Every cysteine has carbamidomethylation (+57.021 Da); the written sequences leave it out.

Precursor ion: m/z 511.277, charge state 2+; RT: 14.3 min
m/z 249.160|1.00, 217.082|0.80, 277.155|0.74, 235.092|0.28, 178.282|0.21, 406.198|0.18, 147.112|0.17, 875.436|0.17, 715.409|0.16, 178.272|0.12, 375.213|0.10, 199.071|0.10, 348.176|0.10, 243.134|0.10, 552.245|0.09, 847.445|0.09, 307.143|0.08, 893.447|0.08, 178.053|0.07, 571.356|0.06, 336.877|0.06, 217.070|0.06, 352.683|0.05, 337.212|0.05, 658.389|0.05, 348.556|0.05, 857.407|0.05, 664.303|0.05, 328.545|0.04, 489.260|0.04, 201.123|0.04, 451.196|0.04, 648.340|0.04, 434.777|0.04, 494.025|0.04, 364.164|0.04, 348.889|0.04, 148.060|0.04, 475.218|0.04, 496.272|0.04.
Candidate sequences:
* SRLITSGCK, confident, 99%
Chemical formula: C41H76N14O14S | Calculated mass: 1020.5386 Da | Backbone bonds with an ion: 5 of 8 | Neutral mass: 1020.539 Da | Order not shown by the fragments: S1-I4
Fragment ions:
m/z 249.160|1.00 (unknown), 217.082|0.80 (unknown), 277.155|0.74 (unknown), 235.092|0.28 (unknown), 178.282|0.21 (unknown), 406.198|0.18 (unknown), 147.112|0.17 (y1), 875.436|0.17 (b8), 715.409|0.16 (b7), 178.272|0.12 (unknown), 375.213|0.10 (unknown), 199.071|0.10 (unknown), 348.176|0.10 (unknown), 243.134|0.10 (unknown), 552.245|0.09 (y5), 847.445|0.09 (a8), 307.143|0.08 (y2), 893.447|0.08 (unknown), 178.053|0.07 (unknown), 571.356|0.06 (b5), 336.877|0.06 (unknown), 217.070|0.06 (unknown), 352.683|0.05 (unknown), 337.212|0.05 (unknown), 658.389|0.05 (b6), 348.556|0.05 (unknown), 857.407|0.05 (unknown), 664.303|0.05 (unknown), 328.545|0.04 (unknown), 489.260|0.04 (unknown), 201.123|0.04 (unknown), 451.196|0.04 (y4), 648.340|0.04 (unknown), 434.777|0.04 (unknown), 494.025|0.04 (unknown), 364.164|0.04 (y3), 348.889|0.04 (unknown), 148.060|0.04 (unknown), 475.218|0.04 (unknown), 496.272|0.04 (unknown).

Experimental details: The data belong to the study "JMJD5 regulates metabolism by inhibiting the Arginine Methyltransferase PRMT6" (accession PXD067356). Species listed for the study: Homo sapiens and Mus musculus. Sample conditions: genotype: JMJD5 catalytically dead mutant. The proteins underwent trypsin digestion. Acquired on Orbitrap Fusion Lumos with HCD.